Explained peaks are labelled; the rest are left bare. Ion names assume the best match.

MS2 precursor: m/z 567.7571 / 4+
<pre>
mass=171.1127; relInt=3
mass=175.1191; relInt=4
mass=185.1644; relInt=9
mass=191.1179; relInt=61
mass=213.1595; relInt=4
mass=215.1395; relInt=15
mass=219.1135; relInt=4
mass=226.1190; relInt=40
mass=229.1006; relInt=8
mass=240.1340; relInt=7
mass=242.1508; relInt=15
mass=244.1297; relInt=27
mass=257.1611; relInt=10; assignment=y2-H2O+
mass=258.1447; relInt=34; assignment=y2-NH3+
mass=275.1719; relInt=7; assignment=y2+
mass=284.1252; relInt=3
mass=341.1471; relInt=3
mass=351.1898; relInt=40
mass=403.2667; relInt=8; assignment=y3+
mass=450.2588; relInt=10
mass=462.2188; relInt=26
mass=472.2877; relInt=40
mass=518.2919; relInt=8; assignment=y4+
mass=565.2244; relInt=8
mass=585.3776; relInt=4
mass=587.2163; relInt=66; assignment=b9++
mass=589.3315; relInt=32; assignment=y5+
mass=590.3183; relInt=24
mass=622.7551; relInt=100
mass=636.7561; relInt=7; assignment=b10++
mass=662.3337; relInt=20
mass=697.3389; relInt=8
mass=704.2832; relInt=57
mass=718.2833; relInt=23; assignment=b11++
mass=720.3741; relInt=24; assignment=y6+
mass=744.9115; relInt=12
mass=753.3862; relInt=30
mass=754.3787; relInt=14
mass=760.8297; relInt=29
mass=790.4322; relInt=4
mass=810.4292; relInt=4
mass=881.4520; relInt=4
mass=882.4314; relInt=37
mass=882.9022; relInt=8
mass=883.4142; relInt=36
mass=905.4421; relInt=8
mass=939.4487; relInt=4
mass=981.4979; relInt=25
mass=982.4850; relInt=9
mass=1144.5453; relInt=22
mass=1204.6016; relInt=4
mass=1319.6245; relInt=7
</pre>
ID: LEYNYNSHNVYIMADKQK, carrying a calcium ion in place of two protons (+37.947 Da) at an undetermined site
Certainty: 0.40
Alternative assignments: other - 0.60
Measured neutral mass: 2266.999 Da

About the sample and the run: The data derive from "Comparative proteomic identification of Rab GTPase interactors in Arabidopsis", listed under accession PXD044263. Biological source: Arabidopsis thaliana. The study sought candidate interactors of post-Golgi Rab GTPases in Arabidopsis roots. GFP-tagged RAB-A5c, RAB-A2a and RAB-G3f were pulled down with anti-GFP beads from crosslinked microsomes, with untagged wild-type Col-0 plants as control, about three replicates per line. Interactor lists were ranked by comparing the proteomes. Recorded for this sample: strain: Col-0; material: roots; treatment: naphthyl acetic acid; dose: 5 µM; time: 3 days after treatment (17 days growth); medium: 0.3x Murashige and Skoog, 1% sucrose, liquid; extract: anti-GFP co-immunoprecipitation of crosslinked microsomes. Protease: trypsin. The instrument in this experiment was Q Exactive.